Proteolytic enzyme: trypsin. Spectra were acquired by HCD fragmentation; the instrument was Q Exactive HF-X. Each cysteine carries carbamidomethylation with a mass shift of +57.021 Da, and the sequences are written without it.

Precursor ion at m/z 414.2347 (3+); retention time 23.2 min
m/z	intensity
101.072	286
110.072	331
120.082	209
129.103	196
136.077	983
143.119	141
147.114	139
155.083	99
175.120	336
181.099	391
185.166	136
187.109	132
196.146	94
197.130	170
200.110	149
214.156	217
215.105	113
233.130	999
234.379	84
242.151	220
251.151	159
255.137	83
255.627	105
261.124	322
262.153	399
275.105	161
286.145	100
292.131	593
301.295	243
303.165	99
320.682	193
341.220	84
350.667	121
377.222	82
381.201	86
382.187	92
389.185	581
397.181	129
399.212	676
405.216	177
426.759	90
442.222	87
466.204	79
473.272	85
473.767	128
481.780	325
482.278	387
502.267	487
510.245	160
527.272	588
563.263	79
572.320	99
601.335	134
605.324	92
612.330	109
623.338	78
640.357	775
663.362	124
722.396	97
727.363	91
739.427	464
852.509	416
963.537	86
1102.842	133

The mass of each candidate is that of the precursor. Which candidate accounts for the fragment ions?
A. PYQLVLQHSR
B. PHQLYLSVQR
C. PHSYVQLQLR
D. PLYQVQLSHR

A
b and y ions with a match: 15 for A, 2 for B, 2 for C and 9 for D.

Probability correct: 99%
Ions assigned: 101.072 [imm(Q)] | 110.072 [imm(H)] | 136.077 [imm(Y)] | 175.120 [y1] | 200.110 [y3 2+] | 214.156 [QL-CO internal] | 233.130 [a2] | 242.151 [QL internal] | 255.137 [y4-H2O 2+] | 255.627 [y4-NH3 2+] | 261.124 [b2] | 262.153 [y2] | 292.131 [YQ internal] | 320.682 [y5 2+] | 341.220 [QLV internal] | 381.201 [y3-H2O] | 382.187 [y3-NH3] | 389.185 [b3] | 399.212 [y3] | 405.216 [YQL internal] | 426.759 [y7 2+] | 481.780 [y8-H2O 2+] | 482.278 [y8-NH3 2+] | 502.267 [b4] | 510.245 [y4-NH3] | 527.272 [y4] | 572.320 [y9 2+] | 601.335 [b5] | 640.357 [y5] | 722.396 [y6-NH3] | 739.427 [y6] | 852.509 [y7] | 963.537 [y8-NH3]